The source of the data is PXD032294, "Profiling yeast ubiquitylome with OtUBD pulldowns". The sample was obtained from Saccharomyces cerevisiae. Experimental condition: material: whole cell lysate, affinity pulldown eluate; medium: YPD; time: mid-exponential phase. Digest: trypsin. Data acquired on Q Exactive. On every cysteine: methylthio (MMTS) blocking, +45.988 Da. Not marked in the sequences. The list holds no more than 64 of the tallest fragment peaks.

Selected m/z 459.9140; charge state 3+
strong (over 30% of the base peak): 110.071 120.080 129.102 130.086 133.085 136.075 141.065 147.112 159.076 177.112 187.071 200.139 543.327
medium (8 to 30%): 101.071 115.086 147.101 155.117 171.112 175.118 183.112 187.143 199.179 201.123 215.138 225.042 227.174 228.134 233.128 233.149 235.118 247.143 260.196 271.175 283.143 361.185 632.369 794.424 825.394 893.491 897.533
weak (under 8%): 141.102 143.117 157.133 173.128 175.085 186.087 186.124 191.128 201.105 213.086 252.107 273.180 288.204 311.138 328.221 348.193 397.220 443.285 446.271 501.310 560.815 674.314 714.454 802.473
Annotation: 129.10 is y1-H2O; 147.11 is y1; 543.33 is y4; 159.08 is a2; 187.07 is b2; 130.09 is y1-NH3; 110.07 is imm H; 794.42 is y6; 260.20 is y2; 893.49 is y7; 228.13 is int(GGL); 186.09 is int(AGG); 560.82 is y10²⁺; 397.22 is int(PWL); 446.27 is y3
Match: ADAGGLVNHPWLK
Posterior probability: 99%
Chemical formula: C63H96N18O17 | Precursor mass error: +0.1 ppm | Intensity explained: 37% | Precursor neutral mass: 1376.720 Da